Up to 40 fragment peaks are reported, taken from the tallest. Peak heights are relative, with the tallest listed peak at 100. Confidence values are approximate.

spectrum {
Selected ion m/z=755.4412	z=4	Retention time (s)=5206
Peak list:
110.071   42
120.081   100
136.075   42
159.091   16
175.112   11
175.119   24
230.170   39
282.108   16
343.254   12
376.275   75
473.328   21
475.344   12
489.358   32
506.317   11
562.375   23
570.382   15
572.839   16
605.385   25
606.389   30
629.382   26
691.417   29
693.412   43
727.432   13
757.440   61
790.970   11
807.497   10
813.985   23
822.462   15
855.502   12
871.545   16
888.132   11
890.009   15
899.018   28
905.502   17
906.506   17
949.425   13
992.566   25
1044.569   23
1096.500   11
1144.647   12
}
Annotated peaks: y1 at 376.275 | y2 at 475.344 | y3 at 562.375 | y4 at 691.417 | y5 at 822.462 | y7 at 992.566 | b6^2 at 572.839 | b7^2 at 629.382 | b8^2 at 693.412 | b9^2 at 757.440 | b10^2 at 813.985 | y17-NH3^2 at 1044.569 | b11-H2O^2 at 855.502 | b12-H2O^2 at 899.018 | intact tag at 230.170
Top candidate: [TMT6plex]-QK[TMT6plex]AQETLQQLTSVLGLMESVK[TMT6plex]
Match confidence: 0.99
Modified residues: a TMT 6/10/11-plex tag on the N-terminus, a TMT 6/10/11-plex tag on K2 and a TMT 6/10/11-plex tag on K21 | Chemical formula: C124[13C]12H235N30[15N]3O40S | Error: -1.5 ppm | Matched intensity: 45% | Bonds covered: 11 of 20 | From protein: Perilipin-3 (Plin3, Q9DBG5) | Location: 267-287 | Precursor neutral mass: 3017.736 Da | Order not fixed by the main ion series: Q1-T6, T11-L14, G15-L16

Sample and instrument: Sample origin: Mus musculus. Conditions of this sample: strain: C57BL/6N; sex: male and female mixed in TMT set. Digested with trypsin. Spectra from Orbitrap Exploris 240, fragmentation method HCD.